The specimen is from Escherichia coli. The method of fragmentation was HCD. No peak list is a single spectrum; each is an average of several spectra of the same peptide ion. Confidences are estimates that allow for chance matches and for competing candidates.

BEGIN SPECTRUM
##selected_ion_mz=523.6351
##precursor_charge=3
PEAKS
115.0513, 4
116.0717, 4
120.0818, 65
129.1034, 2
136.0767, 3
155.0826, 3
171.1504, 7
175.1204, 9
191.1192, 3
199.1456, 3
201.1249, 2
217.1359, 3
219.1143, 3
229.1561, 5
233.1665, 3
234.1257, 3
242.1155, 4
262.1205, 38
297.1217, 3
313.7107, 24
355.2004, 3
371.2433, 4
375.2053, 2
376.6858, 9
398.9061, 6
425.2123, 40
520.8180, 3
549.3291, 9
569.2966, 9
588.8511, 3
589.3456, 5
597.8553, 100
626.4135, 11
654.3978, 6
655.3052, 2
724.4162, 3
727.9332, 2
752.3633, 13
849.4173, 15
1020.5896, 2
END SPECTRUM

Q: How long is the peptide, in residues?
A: 14 residues.

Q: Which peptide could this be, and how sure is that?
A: [Carbamyl]-AFLPGSLVDVRPVR (prob. 99%)

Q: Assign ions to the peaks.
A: 175.1204 y1, 371.2433 y3, 626.4135 y5, 313.7107 y5 2+, 520.8180 y9 2+, 549.3291 y10 2+, 597.8553 y11 2+, 398.9061 y11 3+, 654.3978 y12 2+, 727.9332 y13 2+, 115.0513 b1, 262.1205 b2, 375.2053 b3, 724.4162 y6-NH3, 588.8511 y11-H2O 2+, 589.3456 y11-NH3 2+, 234.1257 a2, 155.0826 internal PG, 201.1249 internal SL, 242.1155 internal PGS, 355.2004 internal LPGS, 569.2966 internal PGSLVD, 120.0818 immonium F